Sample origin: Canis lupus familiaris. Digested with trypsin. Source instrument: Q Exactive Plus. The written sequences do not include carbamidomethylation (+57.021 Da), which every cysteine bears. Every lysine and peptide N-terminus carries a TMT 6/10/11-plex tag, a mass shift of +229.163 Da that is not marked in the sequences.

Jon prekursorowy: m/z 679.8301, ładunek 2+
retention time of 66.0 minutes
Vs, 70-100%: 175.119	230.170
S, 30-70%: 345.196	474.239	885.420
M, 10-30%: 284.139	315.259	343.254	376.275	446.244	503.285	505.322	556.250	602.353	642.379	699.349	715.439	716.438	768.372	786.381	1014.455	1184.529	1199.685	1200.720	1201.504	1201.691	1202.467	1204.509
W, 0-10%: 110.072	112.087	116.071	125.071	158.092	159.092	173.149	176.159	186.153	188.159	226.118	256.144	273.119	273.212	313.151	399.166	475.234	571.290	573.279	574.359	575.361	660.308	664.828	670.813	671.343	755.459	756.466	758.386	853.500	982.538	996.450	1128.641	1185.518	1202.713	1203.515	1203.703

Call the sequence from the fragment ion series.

The 2+ precursor at m/z 679.8301 corresponds to a neutral mass of 1357.646 Da.

y ladder as read from the C-terminus, with water plus a proton (19.018) as the base:
y1 175.119: +156.101 = R
y(n) 573.279: +398.160 = a stretch that the mass alone does not identify
y(n) 660.308: +87.029 = S
y(n) 885.420: +225.112 = a gap that may be P + Q (this step gives no order)
y(n) 1014.455: +129.035 = E
Remaining mass between the last y ion and MH+: 344.20 = D with the terminal +229.16

b ladder, read from the N-terminal end, beginning with a proton (1.007):
b1 345.196: +344.189 = D with the terminal +229.16
b2 474.239: +129.043 = E
b3 571.290: +97.051 = P
b4 699.349: +128.059 = Q
b5 786.381: +87.032 = S
b(n) 1184.529: +398.148 = a stretch that the mass alone does not identify
Beyond the last b ion, up to the whole peptide (MH+, less water): 156.11 = R

These steps get as far as DEPQS[398.148]R, leaving the gaps open.

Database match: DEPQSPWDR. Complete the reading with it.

398.148 Da is PWD, whose residues add up to 398.159.
Whole peptide: calculated 1357.647 Da, measured 1357.646.

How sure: firm
Fragment assignments:
112.087: immonium R-NH3
158.092: y1-NH3
159.092: immonium W
175.119: y1
226.118: internal PQ
230.170: intact tag
256.144: internal PW-CO
273.119: y2-NH3
284.139: internal PW
313.151: internal PQS
345.196: b1
399.166: internal PWD
446.244: a2
474.239: b2
556.250: y4-NH3
571.290: b3
573.279: y4
660.308: y5
699.349: b4
758.386: a5
768.372: b5-H2O
786.381: b5
885.420: y7
996.450: y8-H2O
1014.455: y8
1184.529: b8